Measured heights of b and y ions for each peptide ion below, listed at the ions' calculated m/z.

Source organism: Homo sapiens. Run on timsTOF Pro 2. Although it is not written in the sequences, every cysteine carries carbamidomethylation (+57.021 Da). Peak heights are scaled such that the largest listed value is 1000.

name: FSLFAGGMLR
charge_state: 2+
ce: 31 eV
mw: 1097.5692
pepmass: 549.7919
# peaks
235.108 180 [b2]
348.192 164 [b3]
419.243 352 [y3]
476.265 155 [y4]
495.260 91 [b4]
533.286 454 [y5]
566.297 135 [b5]
604.324 1000 [y6]
751.392 861 [y7]
811.381 83 [b8]
864.476 236 [y8]
951.508 188 [y9]

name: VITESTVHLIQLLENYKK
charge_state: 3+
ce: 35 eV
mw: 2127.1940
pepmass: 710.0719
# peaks
490.774 354 [b9++]
530.282 326 [b5]
552.314 239 [y4]
611.346 341 [b11++]
681.357 266 [y5]
699.909 468 [y11++]
749.443 245 [y12++]
794.441 272 [y6]
799.967 444 [y13++]
843.483 320 [y14++]
907.525 341 [y7]
908.004 402 [y15++]
958.528 1000 [y16++]
980.541 365 [b9]
1015.070 354 [y17++]
1035.583 284 [y8]
1093.625 187 [b10]
1261.751 290 [y10]
1398.810 103 [y11]

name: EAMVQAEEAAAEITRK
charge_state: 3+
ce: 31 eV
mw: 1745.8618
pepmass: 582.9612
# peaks
332.127 720 [b3]
394.735 983 [y7++]
404.262 478 [y3]
430.253 1000 [y8++]
517.346 637 [y4]
559.254 604 [b5]
559.296 522 [y10++]
594.815 896 [y11++]
646.388 813 [y5]
658.844 692 [y12++]
708.378 626 [y13++]
717.425 670 [y6]
759.334 544 [b7]
773.898 835 [y14++]
788.462 824 [y7]
809.417 357 [y15++]
859.500 956 [y8]
888.377 489 [b8]
988.542 615 [y9]
1117.585 71 [y10]
1188.622 604 [y11]
1316.680 390 [y12]

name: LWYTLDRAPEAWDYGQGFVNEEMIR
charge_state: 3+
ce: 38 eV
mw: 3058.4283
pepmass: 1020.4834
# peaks
419.243 797 [y3]
548.286 369 [y4]
564.282 390 [b4]
640.309 567 [y11++]
658.835 535 [b11++]
677.366 562 [b5]
791.372 390 [y6]
872.393 620 [y14++]
890.440 524 [y7]
890.920 455 [b14++]
907.912 701 [y15++]
919.431 438 [b15++]
948.494 535 [b7]
983.460 920 [b16++]
1011.971 193 [b17++]
1019.531 502 [b8]
1020.960 792 [y17++]
1037.508 578 [y8]
1085.505 385 [b18++]
1094.530 1000 [y9]
1135.039 562 [b19++]
1222.589 438 [y10]
1256.582 444 [b21++]
1279.610 294 [y11]
1299.108 588 [y22++]
1321.103 380 [b22++]
1502.743 390 [b12]

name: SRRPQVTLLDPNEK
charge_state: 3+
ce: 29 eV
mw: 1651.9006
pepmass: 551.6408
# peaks
276.155 159 [y2]
362.714 270 [b6++]
390.198 254 [y3]
469.780 235 [b8++]
487.251 230 [y4]
497.294 231 [b4]
583.836 1000 [b10++]
602.278 89 [y5]
632.362 133 [b11++]
689.383 306 [b12++]
715.362 104 [y6]
753.905 210 [b13++]
828.446 120 [y7]
1028.562 110 [y9]

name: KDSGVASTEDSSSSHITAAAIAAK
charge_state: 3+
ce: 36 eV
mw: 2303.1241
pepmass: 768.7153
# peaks
289.187 917 [y3]
388.183 517 [b4]
558.288 828 [b6]
570.822 1000 [y12++]
669.786 896 [b14++]
716.430 876 [y8]
794.858 745 [b16++]
873.929 607 [y18++]
909.447 676 [y19++]
1031.008 642 [y22++]
1227.669 600 [y13]

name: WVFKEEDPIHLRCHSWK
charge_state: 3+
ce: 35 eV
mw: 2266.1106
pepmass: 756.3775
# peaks
410.205 743 [b6++]
493.753 693 [y7++]
561.318 306 [b4]
641.317 483 [b10++]
667.351 433 [y10++]
724.864 556 [y11++]
819.404 1000 [b6]
986.499 537 [y7]
991.489 517 [y15++]
1031.483 483 [b8]
1144.567 276 [b9]
1281.626 341 [b10]

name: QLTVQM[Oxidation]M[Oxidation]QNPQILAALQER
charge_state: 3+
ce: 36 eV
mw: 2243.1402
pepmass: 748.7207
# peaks
344.193 702 [y6++]
545.304 562 [y4]
569.833 1000 [y10++]
570.325 736 [b5]
616.341 775 [y5]
687.378 629 [y6]
717.360 719 [b6]
800.462 438 [y7]
864.395 247 [b7]
901.948 556 [y15++]
992.454 612 [b8]
1041.605 1000 [y9]
1138.658 393 [y10]